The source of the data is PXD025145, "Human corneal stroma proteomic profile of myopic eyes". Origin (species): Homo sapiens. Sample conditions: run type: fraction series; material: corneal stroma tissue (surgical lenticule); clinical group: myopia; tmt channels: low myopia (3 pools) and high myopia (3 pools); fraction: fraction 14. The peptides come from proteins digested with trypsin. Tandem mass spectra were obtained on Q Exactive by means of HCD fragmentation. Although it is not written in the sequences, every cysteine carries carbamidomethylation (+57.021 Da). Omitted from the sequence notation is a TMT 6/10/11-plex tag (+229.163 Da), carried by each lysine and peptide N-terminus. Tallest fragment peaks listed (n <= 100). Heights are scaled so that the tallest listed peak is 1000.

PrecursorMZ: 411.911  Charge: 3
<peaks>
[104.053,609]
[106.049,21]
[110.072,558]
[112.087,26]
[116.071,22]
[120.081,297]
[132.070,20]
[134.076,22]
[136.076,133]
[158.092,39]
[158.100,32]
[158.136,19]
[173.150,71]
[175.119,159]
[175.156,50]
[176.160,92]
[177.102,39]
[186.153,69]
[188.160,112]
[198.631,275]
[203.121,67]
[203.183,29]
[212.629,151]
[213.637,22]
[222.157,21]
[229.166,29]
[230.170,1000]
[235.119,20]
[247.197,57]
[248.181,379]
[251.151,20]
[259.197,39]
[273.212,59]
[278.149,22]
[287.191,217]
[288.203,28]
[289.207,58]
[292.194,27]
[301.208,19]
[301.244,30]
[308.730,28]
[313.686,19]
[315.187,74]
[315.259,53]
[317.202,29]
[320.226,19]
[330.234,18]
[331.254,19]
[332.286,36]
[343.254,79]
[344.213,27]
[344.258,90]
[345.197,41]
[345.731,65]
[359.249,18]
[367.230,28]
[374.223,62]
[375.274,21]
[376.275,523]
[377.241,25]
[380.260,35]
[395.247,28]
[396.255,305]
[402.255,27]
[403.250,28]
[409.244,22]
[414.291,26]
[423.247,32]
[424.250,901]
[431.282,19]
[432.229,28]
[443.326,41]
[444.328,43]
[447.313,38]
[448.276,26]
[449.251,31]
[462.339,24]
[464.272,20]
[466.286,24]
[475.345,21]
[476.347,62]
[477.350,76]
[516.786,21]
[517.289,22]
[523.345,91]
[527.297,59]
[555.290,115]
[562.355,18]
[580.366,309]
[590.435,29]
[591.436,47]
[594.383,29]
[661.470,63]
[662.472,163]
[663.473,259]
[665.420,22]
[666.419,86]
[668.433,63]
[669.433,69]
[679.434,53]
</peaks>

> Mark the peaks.
ion	m/z
immonium M	104.05
immonium H	110.07
immonium F	120.08
b2^2+	212.63
intact tag	230.17
a1	259.20
b3^2+	278.15
b1	287.19
y1-NH3	359.25
y1	376.28
a2	396.26
b2	424.25
y2	523.35
a3	527.30
b3	555.29
y3-H2O	562.36
y3	580.37
y4	679.43

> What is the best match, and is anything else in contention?
GHMVGFK (confidence 98%)

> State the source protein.
Integrin beta-4 (ITGB4, P16144), residues 752 to 758.

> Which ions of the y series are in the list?
y1, y2, y3 and y4.

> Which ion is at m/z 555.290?
The m/z 555.290 peak is b3, meaning the first 3 residues (GHM), charge 1+.

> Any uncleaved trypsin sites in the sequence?
No missed cleavages.